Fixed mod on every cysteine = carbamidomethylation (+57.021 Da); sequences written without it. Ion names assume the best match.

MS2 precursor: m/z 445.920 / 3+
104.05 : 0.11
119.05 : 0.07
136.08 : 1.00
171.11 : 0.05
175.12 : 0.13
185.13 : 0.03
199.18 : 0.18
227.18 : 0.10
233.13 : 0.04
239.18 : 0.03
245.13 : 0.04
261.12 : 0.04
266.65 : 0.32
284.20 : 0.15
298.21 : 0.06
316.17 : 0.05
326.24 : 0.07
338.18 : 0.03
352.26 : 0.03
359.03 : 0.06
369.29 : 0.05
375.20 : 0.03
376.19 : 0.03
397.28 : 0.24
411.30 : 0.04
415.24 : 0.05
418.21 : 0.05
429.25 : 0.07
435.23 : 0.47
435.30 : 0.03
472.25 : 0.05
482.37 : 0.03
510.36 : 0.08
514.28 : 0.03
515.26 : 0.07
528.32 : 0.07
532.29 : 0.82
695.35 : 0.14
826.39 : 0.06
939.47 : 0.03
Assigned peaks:
ion	m/z
immonium M	104.05
immonium Y	136.08
VA internal	171.11
y1	175.12
AL internal	185.13
a2	199.18
b2	227.18
YP-CO internal	233.13
LM internal	245.13
YP internal	261.12
y4++	266.65
IVA internal	284.20
ALM internal	316.17
b3	326.24
y2	338.18
a4	369.29
b4	397.28
VALM internal	415.24
y3-NH3	418.21
y3	435.23
a5	482.37
b5	510.36
y4-H2O	514.28
y4-NH3	515.26
y4	532.29
y5	695.35
y6	826.39
y7	939.47
Best candidate: LIVALMYPPYR
Confidence in the match: 99%
Runners-up: nothing close
Molecular formula: C65H102N14O14S | Matched intensity: 88% | Bonds covered: 9 of 10 | Measured neutral mass: 1334.738 Da

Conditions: The biological material was derived from Homo sapiens. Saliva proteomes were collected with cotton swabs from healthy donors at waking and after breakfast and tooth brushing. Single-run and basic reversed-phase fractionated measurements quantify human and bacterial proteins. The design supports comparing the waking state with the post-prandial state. Experimental condition: material: saliva; clinical group: healthy; fraction: 7. Enzymatic digestion was performed using trypsin. Precursor fragmentation: HCD.